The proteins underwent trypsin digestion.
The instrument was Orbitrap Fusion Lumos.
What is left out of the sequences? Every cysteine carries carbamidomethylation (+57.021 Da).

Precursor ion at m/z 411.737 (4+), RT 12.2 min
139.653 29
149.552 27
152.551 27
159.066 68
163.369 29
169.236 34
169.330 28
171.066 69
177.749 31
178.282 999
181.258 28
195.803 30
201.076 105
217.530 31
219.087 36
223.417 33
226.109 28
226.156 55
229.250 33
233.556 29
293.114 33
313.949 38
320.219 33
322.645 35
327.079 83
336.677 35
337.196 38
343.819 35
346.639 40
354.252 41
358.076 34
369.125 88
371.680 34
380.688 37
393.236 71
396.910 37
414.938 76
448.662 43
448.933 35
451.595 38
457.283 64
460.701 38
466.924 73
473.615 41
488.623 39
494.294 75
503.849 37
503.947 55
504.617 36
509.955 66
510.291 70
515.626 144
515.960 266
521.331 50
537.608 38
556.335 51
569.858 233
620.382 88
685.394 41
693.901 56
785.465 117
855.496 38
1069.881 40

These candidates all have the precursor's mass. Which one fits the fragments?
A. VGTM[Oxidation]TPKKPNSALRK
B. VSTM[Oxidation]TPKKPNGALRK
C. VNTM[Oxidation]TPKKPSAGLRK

A
Matching the b and y ions to the spectrum gives 8 for A, 1 for B and 1 for C.

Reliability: firm, 99%
Peak identities: 393.236 (y7²⁺); 457.283 (y8²⁺); 515.626 (y14³⁺); 515.960 (y14³⁺+i); 521.331 (y9²⁺); 569.858 (y10²⁺); 620.382 (y11²⁺); 693.901 (y12²⁺); 785.465 (y7)